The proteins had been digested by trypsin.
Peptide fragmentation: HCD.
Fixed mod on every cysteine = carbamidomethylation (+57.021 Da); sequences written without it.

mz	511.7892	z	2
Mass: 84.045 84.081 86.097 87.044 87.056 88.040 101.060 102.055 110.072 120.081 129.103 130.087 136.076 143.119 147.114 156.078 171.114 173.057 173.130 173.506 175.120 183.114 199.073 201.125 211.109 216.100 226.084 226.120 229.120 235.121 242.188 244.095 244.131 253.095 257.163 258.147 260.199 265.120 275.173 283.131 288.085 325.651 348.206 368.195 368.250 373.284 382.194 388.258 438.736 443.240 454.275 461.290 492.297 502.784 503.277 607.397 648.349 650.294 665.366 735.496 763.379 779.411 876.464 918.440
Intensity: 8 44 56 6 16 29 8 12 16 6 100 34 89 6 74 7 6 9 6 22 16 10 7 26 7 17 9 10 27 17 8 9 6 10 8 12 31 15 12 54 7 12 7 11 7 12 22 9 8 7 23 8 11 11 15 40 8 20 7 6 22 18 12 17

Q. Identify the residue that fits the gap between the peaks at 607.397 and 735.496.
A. Difference 128.099, in line with lysine (K) (residue mass 128.095).

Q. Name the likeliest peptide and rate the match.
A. N[Deamidated]GDKPHLLK (99%)

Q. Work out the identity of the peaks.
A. 84.081 imm(K-NH3), 86.097 imm(L/I), 88.040 a1, 110.072 imm(H), 129.103 y1-H2O, 130.087 y1-NH3, 147.114 y1, 173.057 b2, 242.188 y2-H2O, 260.199 y2, 288.085 b3, 325.651 b6^2, 348.206 internal-PHL, 368.250 y6^2, 373.284 y3, 382.194 b7^2, 438.736 b8^2, 454.275 y8^2, 461.290 internal-PHLL, 502.784 precursor-H2O^2, 503.277 precursor-NH3^2, 607.397 y5, 650.294 b6, 735.496 y6, 763.379 b7, 876.464 b8